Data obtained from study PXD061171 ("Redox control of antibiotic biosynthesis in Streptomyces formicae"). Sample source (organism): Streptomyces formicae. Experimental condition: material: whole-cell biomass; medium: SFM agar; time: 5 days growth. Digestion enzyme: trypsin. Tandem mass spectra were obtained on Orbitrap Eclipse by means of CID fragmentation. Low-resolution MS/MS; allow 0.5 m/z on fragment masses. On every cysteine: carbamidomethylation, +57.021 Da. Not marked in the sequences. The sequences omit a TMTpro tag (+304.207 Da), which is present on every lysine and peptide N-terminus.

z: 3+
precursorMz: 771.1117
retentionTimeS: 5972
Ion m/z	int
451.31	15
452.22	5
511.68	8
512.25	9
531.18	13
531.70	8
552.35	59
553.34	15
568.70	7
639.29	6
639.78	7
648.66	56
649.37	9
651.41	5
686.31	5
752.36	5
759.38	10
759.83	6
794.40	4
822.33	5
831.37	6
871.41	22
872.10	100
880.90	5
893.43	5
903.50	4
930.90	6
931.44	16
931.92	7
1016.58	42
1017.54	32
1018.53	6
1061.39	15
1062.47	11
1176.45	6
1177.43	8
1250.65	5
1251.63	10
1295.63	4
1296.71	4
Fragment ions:
451.31 y1
552.35 y2
651.41 y3
752.36 y4
1295.63 y9
648.66 y9++
903.50 b5
1016.58 b6
931.44 b14++
871.41 b13-H2O++
452.22 y1 13C
553.34 y2 13C
1017.54 b6 13C
1296.71 y9 13C
Rank 1: ILEGWLPPYDATVTK
Chance of being right: 99%
Next best: none close
Mods: only the fixed ones; Formula: C97[13C]14H173N19[15N]4O29; Calculated monoisotopic mass: 2310.3121 Da; Intensity explained: 50%; Bonds covered: 6 of 14; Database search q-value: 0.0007; Source protein: Glutamyl-tRNA(Gln) amidotransferase subunit A (gatA, A0A291QGR4); Position in protein: 96-110; Neutral mass: 2310.313 Da; Residues whose order the peaks leave open: I1-W5, P7-A11